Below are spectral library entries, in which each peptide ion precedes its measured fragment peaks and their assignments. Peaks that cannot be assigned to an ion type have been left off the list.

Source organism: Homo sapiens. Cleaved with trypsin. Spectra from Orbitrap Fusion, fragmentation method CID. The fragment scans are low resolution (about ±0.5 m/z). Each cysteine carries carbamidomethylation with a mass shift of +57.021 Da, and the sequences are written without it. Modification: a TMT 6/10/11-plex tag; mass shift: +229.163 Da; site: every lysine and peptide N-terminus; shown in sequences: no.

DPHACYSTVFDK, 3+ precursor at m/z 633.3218
345.14 459 b1+
376.22 152 y1+
405.65 32 b5++
473.29 48 y2-H2O+
487.22 99 b6++
491.31 115 y2+
521.84 63 b7-H2O++
530.64 55 b7++
572.22 289 b8-H2O++
579.25 33 b3+
581.36 88 b8++
621.83 599 b9-H2O++
638.31 385 y3+
639.26 68 y3+ M+1
704.33 118 b10++
737.43 106 y4+
738.37 30 y4+ M+1
761.98 96 b11++
768.49 62 y11-H2O++
777.47 999 y11++
838.45 57 y5+
925.48 51 y6+
Confidence: 0.99